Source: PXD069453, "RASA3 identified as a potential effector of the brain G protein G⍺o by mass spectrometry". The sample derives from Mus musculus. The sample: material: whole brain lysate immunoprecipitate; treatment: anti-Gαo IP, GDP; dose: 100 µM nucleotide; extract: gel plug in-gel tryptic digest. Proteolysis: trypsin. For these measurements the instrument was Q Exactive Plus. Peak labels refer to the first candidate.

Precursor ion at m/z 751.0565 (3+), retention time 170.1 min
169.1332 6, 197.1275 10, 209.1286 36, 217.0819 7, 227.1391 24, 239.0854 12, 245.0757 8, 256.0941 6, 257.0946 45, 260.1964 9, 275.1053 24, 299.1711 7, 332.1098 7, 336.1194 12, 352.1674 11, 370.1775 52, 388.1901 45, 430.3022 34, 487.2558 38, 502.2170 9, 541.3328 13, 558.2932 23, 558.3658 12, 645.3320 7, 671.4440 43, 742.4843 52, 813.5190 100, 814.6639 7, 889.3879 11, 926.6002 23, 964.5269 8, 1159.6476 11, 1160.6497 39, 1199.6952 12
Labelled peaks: 260.1964 = y2 +LK | 430.3022 = y4 +GL | 558.3658 = y5 +Q | 671.4440 = y6 +I | 742.4843 = y7 +A | 813.5190 = y8 +A | 926.6002 = y9 +L | 1199.6952 = y12 +GDT | 275.1053 = b2 +[+26.0157]-M[+15.9949]T | 388.1901 = b3 +L | 487.2558 = b4 +V | 558.2932 = b5 +A | 645.3320 = b6 +S | 889.3879 = b8 +ED | 541.3328 = y5-NH3 | 257.0946 = b2-H2O | 370.1775 = b3-H2O | 217.0819 = int. SE | 245.0757 = int. ED | 299.1711 = int. IQG | 332.1098 = int. SED | 336.1194 = int. DYG
Candidate sequences:
#1 [+26.0157]-M[+15.9949]TLVASEDYGDTLAAIQGLLK (confidence 0.90)
PTMs: an acetaldehyde adduct on the N-terminus and oxidation on M1; Bond coverage: 14 of 20; Protein match: Spectrin alpha chain, non-erythrocytic 1 (Sptan1, P16546); Residues: 1890-1910